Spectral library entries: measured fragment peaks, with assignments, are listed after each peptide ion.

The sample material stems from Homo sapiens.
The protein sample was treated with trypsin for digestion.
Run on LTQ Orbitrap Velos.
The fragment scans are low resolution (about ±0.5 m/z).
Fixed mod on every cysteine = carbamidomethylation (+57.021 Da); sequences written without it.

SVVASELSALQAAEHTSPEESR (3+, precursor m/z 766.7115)
286.3	44	b(3)
339.3	44	b(4)-18
357.3	56	b(4)
369.3	30	?
387.3	28	?
407.3	56	?
408.3	29	?
478.4	59	?
485.5	28	?
520.3	31	y(4)
536.5	33	y(9)(2+)
537.3	52	?
539.3	41	?
555.4	70	b(6)-18
572.0	97	y(10)(2+)
591.4	53	?
607.5	114	y(11)(2+)
617.3	301	y(5)
618.4	69	y(5) iso1
642.3	55	?
663.0	77	?
666.3	112	?
668.3	76	b(7)-18
671.5	130	y(12)(2+)
699.0	163	?
704.8	310	y(20)(3+)
705.5	104	?
720.5	76	?
723.6	107	?
726.5	114	?
728.1	256	y(13)(2+)
779.5	108	?
789.3	62	?
798.0	116	b(16)(2+) or y(15)-18(2+)
807.2	780	y(15)(2+)
808.2	128	?
832.7	291	b(17)-18(2+)
841.5	246	b(17)(2+)
842.2	256	?
849.5	137	?
863.7	628	y(16)(2+)
864.6	72	?
908.2	115	?
912.2	56	?
928.2	275	y(17)(2+)
942.5	85	y(8)
943.5	88	?
962.8	90	?
971.8	770	y(18)(2+)
977.6	136	?
1007.2	663	y(19)(2+)
1008.1	136	?
1048.4	75	?
1056.8	999	y(20)(2+)
1057.6	158	?
1071.6	31	y(9)
1090.7	117	?
1127.6	87	?
1177.7	179	?
1274.7	129	?
1288.8	30	?
1306.7	293	?
1387.9	71	?
1405.9	159	?
Estimated confidence: confident, 99%

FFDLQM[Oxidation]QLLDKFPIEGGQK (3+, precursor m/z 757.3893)
267.2	95	a(2)
295.3	30	b(2)
365.0	32	y(7)(2+)
389.4	31	y(4)
410.3	96	b(3)
411.3	26	b(3) iso1
438.5	15	?
495.5	14	?
500.5	14	?
502.5	29	y(9)(2+)
504.2	20	?
518.3	34	y(5)
523.5	16	?
559.8	18	?
560.6	19	?
616.6	52	y(11)(2+)
617.4	18	?
621.4	18	?
631.6	24	y(6)
632.5	18	?
651.5	22	b(5)
673.3	17	?
684.7	17	?
698.8	28	b(11)(2+)
708.7	17	?
711.8	27	?
728.5	649	y(7)
729.6	190	y(7) iso1
730.5	35	?
772.4	113	?
773.1	65	?
778.9	34	?
798.6	24	b(6)
810.8	161	y(14)(2+)
811.7	36	?
842.9	42	?
866.0	116	?
866.8	79	?
874.9	214	y(15)(2+)
875.6	134	?
876.6	36	?
899.7	22	?
926.5	20	?
931.4	213	y(16)(2+)
932.3	57	?
956.9	113	?
957.8	40	?
980.0	44	?
988.9	999	y(17)(2+)
989.7	324	?
990.7	15	?
1003.8	19	?
1039.6	27	b(8)
1040.8	21	b(8) iso1
1062.4	89	y(18)(2+)
1063.2	31	?
1068.2	16	?
1118.8	21	y(10)
1152.7	21	b(9)
1153.7	23	?
1154.8	15	?
1267.8	26	b(10)
1268.9	21	b(10) iso1
1396.0	15	?
Estimated confidence: confident, 99%